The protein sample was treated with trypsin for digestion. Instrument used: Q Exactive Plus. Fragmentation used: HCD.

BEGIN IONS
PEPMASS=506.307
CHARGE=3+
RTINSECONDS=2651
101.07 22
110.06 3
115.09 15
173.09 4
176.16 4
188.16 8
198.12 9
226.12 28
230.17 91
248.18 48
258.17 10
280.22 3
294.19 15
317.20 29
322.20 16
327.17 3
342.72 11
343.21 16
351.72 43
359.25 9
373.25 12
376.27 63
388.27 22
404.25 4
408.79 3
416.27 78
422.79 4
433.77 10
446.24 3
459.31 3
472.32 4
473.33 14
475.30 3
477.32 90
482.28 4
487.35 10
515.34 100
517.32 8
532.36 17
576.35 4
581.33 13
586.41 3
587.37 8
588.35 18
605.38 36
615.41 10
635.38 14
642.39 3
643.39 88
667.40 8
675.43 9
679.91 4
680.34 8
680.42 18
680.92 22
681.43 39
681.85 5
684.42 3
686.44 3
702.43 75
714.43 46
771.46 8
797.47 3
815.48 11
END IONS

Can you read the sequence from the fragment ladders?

For the precursor at m/z 506.307 in charge state 3+, the neutral mass is 1515.899 Da.

y ions in order from the C-terminus, measured from water plus a proton (19.018):
y1 376.27: +357.25 = K(+229.16)
y2 477.32: +101.05 = T
y3 605.38: +128.06 = Q
y4 702.43: +97.05 = P
The whole peptide (MH+) lies 814.48 above the last y ion, matching a stretch of undetermined residues

For the b series, read from the N-terminus and start from a proton (1.007):
b1 317.20: +316.19 = S with the terminal +229.16
b2 416.27: +99.07 = V
b3 515.34: +99.07 = V
b4 643.39: +128.05 = Q
b5 714.43: +71.04 = A
b6 815.48: +101.05 = T

Peptide match [TMT6plex]-SVVQATPQTK[TMT6plex]; calc. mass 1515.903 Da.

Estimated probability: 0.99
Matched peaks: 101.07 -> imm(Q) | 173.09 -> int. AT | 198.12 -> int. PQ-CO | 226.12 -> int. PQ | 230.17 -> tag ion | 294.19 -> y3-H2O++ | 317.20 -> b1 | 327.17 -> int. TPQ | 342.72 -> y4-H2O++ | 343.21 -> y4-NH3++ | 351.72 -> y4++ | 376.27 -> y1 | 388.27 -> a2 | 416.27 -> b2 | 459.31 -> y2-H2O | 477.32 -> y2 | 487.35 -> a3 | 515.34 -> b3 | 587.37 -> y3-H2O | 588.35 -> y3-NH3 | 605.38 -> y3 | 615.41 -> a4 | 643.39 -> b4 | 684.42 -> y4-H2O | 686.44 -> a5 | 702.43 -> y4 | 714.43 -> b5 | 797.47 -> b6-H2O | 815.48 -> b6